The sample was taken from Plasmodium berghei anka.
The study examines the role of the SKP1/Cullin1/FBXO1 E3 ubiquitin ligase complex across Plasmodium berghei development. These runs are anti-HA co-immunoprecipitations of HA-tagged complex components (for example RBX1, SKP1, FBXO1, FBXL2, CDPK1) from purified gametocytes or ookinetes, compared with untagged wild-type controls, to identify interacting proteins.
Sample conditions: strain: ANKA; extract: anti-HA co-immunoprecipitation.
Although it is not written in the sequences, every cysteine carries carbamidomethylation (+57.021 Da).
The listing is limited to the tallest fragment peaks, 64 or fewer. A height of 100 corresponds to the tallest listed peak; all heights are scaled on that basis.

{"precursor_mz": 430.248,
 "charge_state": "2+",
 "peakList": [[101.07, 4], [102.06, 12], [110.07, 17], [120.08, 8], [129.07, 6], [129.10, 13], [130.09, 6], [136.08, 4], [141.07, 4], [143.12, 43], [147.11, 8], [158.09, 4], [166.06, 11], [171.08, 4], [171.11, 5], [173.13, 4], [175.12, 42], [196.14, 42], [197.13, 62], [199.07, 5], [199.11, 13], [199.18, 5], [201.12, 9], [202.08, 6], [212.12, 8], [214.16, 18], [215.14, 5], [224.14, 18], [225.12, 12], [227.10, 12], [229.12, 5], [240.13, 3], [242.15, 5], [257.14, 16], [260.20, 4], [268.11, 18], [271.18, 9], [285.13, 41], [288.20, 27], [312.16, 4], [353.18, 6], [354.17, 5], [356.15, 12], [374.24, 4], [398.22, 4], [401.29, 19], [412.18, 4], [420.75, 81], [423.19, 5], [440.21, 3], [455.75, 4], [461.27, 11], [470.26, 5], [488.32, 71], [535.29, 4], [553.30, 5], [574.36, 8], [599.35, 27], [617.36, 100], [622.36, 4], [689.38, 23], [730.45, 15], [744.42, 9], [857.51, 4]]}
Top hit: QLESLIR picked at isotope +1
Confidence: toss-up, 60%
Other candidates: Q(deam)LESLIR [long shot, 30%]
A deamidated peptide is hard to tell from a heavier isotope of the unmodified one.
Precursor neutral mass: 858.481 Da (M+1 peak)
Peak assignments, taking the likeliest candidate: 101.07 is a1; 102.06 is E immonium; 158.09 is y1-NH3; 173.13 is int. SL-CO; 175.12 is y1; 201.12 is int. SL; 214.16 is a2; 224.14 is b2-H2O; 225.12 is b2-NH3; 242.15 is b2; 271.18 is y2-NH3; 288.20 is y2; 353.18 is b3-H2O; 354.17 is b3-NH3; 401.29 is y3; 420.75 is p-H2O 2+; 440.21 is b4-H2O; 488.32 is y4; 553.30 is b5-H2O; 599.35 is y5-H2O; 617.36 is y5; 730.45 is y6